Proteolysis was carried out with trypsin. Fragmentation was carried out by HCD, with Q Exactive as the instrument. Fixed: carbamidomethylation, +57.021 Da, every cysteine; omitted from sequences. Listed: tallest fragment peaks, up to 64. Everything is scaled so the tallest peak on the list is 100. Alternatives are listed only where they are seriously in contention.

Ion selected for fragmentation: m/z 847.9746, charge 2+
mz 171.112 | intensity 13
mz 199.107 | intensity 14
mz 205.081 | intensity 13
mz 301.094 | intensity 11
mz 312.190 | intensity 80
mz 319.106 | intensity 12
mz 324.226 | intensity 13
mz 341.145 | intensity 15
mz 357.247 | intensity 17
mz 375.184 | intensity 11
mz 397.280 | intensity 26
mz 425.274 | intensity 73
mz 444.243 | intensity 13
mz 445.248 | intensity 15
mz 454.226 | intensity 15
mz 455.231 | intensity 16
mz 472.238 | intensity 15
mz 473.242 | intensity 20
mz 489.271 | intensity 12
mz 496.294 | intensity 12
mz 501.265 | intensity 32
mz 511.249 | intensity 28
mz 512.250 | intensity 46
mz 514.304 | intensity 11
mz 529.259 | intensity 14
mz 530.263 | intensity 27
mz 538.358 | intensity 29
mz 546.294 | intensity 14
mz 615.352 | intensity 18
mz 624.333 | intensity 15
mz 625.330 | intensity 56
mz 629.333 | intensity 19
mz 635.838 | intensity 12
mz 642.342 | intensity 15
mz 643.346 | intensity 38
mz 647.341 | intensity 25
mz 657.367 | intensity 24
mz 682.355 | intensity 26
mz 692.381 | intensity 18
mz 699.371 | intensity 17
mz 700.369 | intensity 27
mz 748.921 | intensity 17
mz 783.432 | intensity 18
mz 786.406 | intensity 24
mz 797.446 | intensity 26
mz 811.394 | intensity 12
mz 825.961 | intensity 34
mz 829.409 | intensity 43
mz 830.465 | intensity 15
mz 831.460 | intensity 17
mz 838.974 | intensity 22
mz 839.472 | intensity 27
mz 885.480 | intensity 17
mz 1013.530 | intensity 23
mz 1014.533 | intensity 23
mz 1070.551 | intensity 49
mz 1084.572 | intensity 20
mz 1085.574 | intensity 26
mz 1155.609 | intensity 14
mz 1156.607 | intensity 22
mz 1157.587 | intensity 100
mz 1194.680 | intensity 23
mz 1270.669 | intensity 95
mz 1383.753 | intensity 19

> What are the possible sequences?
TPLIISGQVERPQEK
Assignment confidence: 99%

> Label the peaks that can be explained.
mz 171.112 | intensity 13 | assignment a2
mz 199.107 | intensity 14 | assignment b2
mz 205.081 | intensity 13 | assignment n/a
mz 301.094 | intensity 11 | assignment n/a
mz 312.190 | intensity 80 | assignment b3
mz 319.106 | intensity 12 | assignment n/a
mz 324.226 | intensity 13 | assignment PLI internal
mz 341.145 | intensity 15 | assignment n/a
mz 357.247 | intensity 17 | assignment n/a
mz 375.184 | intensity 11 | assignment n/a
mz 397.280 | intensity 26 | assignment a4
mz 425.274 | intensity 73 | assignment b4
mz 444.243 | intensity 13 | assignment n/a
mz 445.248 | intensity 15 | assignment n/a
mz 454.226 | intensity 15 | assignment n/a
mz 455.231 | intensity 16 | assignment n/a
mz 472.238 | intensity 15 | assignment n/a
mz 473.242 | intensity 20 | assignment n/a
mz 489.271 | intensity 12 | assignment n/a
mz 496.294 | intensity 12 | assignment n/a
mz 501.265 | intensity 32 | assignment y4
mz 511.249 | intensity 28 | assignment n/a
mz 512.250 | intensity 46 | assignment n/a
mz 514.304 | intensity 11 | assignment n/a
mz 529.259 | intensity 14 | assignment n/a
mz 530.263 | intensity 27 | assignment n/a
mz 538.358 | intensity 29 | assignment b5
mz 546.294 | intensity 14 | assignment n/a
mz 615.352 | intensity 18 | assignment n/a
mz 624.333 | intensity 15 | assignment n/a
mz 625.330 | intensity 56 | assignment n/a
mz 629.333 | intensity 19 | assignment n/a
mz 635.838 | intensity 12 | assignment y11²⁺
mz 642.342 | intensity 15 | assignment n/a
mz 643.346 | intensity 38 | assignment n/a
mz 647.341 | intensity 25 | assignment n/a
mz 657.367 | intensity 24 | assignment y5
mz 682.355 | intensity 26 | assignment n/a
mz 692.381 | intensity 18 | assignment y12²⁺
mz 699.371 | intensity 17 | assignment n/a
mz 700.369 | intensity 27 | assignment n/a
mz 748.921 | intensity 17 | assignment y13²⁺
mz 783.432 | intensity 18 | assignment n/a
mz 786.406 | intensity 24 | assignment y6
mz 797.446 | intensity 26 | assignment y14²⁺
mz 811.394 | intensity 12 | assignment n/a
mz 825.961 | intensity 34 | assignment n/a
mz 829.409 | intensity 43 | assignment n/a
mz 830.465 | intensity 15 | assignment n/a
mz 831.460 | intensity 17 | assignment n/a
mz 838.974 | intensity 22 | assignment parent-H2O²⁺
mz 839.472 | intensity 27 | assignment parent-H2O²⁺ isotope
mz 885.480 | intensity 17 | assignment y7
mz 1013.530 | intensity 23 | assignment y8
mz 1014.533 | intensity 23 | assignment y8 isotope
mz 1070.551 | intensity 49 | assignment y9
mz 1084.572 | intensity 20 | assignment n/a
mz 1085.574 | intensity 26 | assignment n/a
mz 1155.609 | intensity 14 | assignment n/a
mz 1156.607 | intensity 22 | assignment n/a
mz 1157.587 | intensity 100 | assignment y10
mz 1194.680 | intensity 23 | assignment b11
mz 1270.669 | intensity 95 | assignment y11
mz 1383.753 | intensity 19 | assignment y12

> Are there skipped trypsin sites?
Zero.

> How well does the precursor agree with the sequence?
Calculated m/z 847.9754 implies an error of -1.0 ppm.

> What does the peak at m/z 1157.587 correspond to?
That peak, m/z 1157.587, is y10: the last 10 residues (SGQVERPQEK), charge 1+.